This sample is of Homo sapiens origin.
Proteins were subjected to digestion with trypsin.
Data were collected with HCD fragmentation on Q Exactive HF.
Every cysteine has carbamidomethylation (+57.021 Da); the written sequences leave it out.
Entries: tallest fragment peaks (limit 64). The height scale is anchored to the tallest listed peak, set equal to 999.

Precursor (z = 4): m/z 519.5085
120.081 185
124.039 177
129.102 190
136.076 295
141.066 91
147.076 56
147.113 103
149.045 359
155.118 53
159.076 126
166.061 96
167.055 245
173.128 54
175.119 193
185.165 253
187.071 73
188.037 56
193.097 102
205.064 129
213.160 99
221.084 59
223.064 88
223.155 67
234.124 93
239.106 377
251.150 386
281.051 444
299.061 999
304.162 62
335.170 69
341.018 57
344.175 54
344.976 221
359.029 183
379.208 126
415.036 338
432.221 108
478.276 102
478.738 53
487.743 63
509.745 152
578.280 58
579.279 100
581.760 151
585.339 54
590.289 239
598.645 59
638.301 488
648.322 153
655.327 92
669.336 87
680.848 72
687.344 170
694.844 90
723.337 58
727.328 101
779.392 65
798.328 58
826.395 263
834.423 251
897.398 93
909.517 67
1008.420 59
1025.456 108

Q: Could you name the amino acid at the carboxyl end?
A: Residue: arginine (R).

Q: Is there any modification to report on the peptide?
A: None.

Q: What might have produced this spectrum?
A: LHQVVETSHEDLPASQER
Certainty: very strong, 99%

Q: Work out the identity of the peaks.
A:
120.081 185 unknown
124.039 177 unknown
129.102 190 unknown
136.076 295 unknown
141.066 91 unknown
147.076 56 unknown
147.113 103 unknown
149.045 359 unknown
155.118 53 unknown
159.076 126 unknown
166.061 96 unknown
167.055 245 unknown
173.128 54 unknown
175.119 193 y1
185.165 253 unknown
187.071 73 unknown
188.037 56 unknown
193.097 102 unknown
205.064 129 unknown
213.160 99 unknown
221.084 59 unknown
223.064 88 unknown
223.155 67 a2
234.124 93 unknown
239.106 377 unknown
251.150 386 b2
281.051 444 unknown
299.061 999 unknown
304.162 62 y2
335.170 69 y6-H2O^2
341.018 57 unknown
344.175 54 y6^2
344.976 221 unknown
359.029 183 unknown
379.208 126 b3
415.036 338 unknown
432.221 108 y3
478.276 102 b4
478.738 53 unknown
487.743 63 unknown
509.745 152 unknown
578.280 58 unknown
579.279 100 unknown
581.760 151 unknown
585.339 54 unknown
590.289 239 y5
598.645 59 unknown
638.301 488 b11^2
648.322 153 unknown
655.327 92 unknown
669.336 87 y6-H2O
680.848 72 unknown
687.344 170 y6
694.844 90 b12^2
723.337 58 unknown
727.328 101 unknown
779.392 65 unknown
798.328 58 unknown
826.395 263 unknown
834.423 251 unknown
897.398 93 unknown
909.517 67 unknown
1008.420 59 unknown
1025.456 108 unknown

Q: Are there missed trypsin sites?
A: No.

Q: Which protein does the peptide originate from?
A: Mitotic checkpoint serine/threonine-protein kinase BUB1 (BUB1, O43683), residues 300 to 317.

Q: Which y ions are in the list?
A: y1, y2, y3, y5 and y6.

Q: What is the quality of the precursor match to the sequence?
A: With a calculated m/z of 519.5093, the error comes to -1.5 ppm.